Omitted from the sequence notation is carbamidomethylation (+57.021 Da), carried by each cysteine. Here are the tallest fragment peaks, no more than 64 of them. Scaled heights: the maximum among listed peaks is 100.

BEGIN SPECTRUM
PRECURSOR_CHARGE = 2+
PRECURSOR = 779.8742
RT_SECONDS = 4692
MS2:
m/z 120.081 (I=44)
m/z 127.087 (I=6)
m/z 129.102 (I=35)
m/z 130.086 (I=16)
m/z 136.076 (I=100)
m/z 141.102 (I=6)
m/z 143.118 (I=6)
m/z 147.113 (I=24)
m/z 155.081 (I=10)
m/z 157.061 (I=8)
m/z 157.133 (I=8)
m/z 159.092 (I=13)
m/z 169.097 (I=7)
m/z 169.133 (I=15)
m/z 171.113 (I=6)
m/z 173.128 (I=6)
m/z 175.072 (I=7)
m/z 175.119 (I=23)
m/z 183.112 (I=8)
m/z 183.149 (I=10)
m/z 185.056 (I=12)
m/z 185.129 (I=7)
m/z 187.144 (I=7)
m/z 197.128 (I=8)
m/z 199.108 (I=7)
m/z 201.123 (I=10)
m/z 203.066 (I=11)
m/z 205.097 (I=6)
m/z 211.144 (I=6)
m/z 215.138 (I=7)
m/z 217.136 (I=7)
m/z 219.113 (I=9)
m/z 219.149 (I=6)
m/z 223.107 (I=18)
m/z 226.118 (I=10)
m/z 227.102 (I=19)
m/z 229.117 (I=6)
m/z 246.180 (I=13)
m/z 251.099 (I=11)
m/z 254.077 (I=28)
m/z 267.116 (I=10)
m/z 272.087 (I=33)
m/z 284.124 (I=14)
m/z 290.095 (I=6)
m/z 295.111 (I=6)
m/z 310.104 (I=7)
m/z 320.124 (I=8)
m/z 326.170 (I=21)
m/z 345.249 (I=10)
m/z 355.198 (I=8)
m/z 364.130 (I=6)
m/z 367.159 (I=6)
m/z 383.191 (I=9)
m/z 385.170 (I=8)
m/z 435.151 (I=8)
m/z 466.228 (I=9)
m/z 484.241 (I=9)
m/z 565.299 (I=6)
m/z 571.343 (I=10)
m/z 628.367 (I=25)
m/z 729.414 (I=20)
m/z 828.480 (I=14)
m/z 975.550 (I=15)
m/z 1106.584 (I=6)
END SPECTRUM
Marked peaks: 147.113: y1 +K | 246.180: y2 +V | 345.249: y3 +V | 571.343: y5 +PE | 628.367: y6 +G | 729.414: y7 +T | 828.480: y8 +V | 975.550: y9 +F | 1106.584: y10 +M | 203.066: b2 +DS | 290.095: b3 +S | 129.102: y1-H2O | 130.086: y1-NH3 | 185.056: b2-H2O | 272.087: b3-H2O | 435.151: b4-H2O | 175.072: a2 | 127.087: internal-GP-CO | 155.081: internal-GP | 173.128: internal-VT-CO | 183.112: internal-VT-H2O | 199.108: internal-PE-CO | 201.123: internal-VT | 227.102: internal-PE | 229.117: internal-EV | 267.116: internal-YM-CO | 284.124: internal-GPE | 295.111: internal-YM | 326.170: internal-PEV | 355.198: internal-VTGP | 383.191: internal-GPEV | 385.170: internal-TGPE | 120.081: immonium F | 136.076: immonium Y
Top hit: DSSYMFVTGPEVVK (99%)
Mods: none
Formula: C70H107N15O23S
Calculated mass: 1557.7385 Da
Mass error: -3.0 ppm
Cleavages seen: 11 of 13
Precursor neutral mass: 1557.734 Da
Stretches of unproven order: D1-S2, P10-E11

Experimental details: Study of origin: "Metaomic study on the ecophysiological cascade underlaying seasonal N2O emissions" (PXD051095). Recorded for this sample: organism: wastewater treatment plant microbial community; extract: total protein, tryptic peptides. Protein digestion was performed with trypsin. Tandem mass spectra were obtained on Q Exactive Plus by means of HCD fragmentation.